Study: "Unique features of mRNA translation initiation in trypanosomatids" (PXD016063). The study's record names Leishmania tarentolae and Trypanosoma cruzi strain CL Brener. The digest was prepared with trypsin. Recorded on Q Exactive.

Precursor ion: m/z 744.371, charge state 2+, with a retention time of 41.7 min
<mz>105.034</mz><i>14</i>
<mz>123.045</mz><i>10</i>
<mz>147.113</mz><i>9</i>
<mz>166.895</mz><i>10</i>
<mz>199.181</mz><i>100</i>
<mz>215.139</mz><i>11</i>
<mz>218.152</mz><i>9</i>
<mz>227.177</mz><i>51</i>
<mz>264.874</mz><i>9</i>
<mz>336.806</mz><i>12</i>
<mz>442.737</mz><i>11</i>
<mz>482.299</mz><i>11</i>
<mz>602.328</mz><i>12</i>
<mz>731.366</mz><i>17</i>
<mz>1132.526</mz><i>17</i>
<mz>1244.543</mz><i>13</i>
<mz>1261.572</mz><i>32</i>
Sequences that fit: {"LLEGDTQEQQQAK": "confident"}
Modified residues: none | Elemental formula: C61H102N18O25 | Share of listed intensity explained: 75% | Bonds covered: 6 of 12 | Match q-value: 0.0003 | Measured neutral mass: 1486.727 Da | Order taken from the database: G4-Q7
Annotated peaks: 147.11 (y1 +K) | 218.15 (y2 +A) | 602.33 (y5 +QQQ) | 731.37 (y6 +E) | 1132.53 (y10) | 1261.57 (y11 +E) | 227.18 (b2 +LL) | 1244.54 (y11-17) | 199.18 (a2)